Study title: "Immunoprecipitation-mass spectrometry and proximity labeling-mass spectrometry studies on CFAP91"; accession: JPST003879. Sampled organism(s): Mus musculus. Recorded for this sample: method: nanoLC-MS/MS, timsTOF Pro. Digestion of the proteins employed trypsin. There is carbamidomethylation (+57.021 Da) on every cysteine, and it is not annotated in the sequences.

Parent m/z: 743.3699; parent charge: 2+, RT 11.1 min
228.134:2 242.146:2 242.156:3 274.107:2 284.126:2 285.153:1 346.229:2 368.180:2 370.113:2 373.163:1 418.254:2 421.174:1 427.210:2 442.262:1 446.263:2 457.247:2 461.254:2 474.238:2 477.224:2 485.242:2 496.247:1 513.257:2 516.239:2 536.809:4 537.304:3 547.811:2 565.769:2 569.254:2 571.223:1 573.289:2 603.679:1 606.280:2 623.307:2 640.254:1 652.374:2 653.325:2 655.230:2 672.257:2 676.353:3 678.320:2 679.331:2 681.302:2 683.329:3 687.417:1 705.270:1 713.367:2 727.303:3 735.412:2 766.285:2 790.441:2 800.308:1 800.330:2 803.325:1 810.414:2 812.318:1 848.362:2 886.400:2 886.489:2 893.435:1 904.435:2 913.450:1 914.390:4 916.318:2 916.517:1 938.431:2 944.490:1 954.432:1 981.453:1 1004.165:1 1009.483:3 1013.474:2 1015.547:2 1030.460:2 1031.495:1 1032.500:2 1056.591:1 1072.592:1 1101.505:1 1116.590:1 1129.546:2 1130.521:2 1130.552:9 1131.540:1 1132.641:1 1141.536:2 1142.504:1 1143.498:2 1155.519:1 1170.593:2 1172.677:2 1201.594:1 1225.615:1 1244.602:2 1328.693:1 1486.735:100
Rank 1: LQNPEDITEDLAK
Confidence: fairly confident
Formula: C63H104N16O25
Theoretical neutral mass: 1484.7359 Da
Share of listed intensity explained: 7%
From protein: Dynein regulatory complex subunit 2 (Ccdc65, Q8VHI7)
Peak identities: 446.263 is y4, 676.353 is y6, 678.320 is y12-NH3(2+), 893.435 is b8-H2O, 1130.552 is y10, 1155.519 is b10, 1244.602 is y11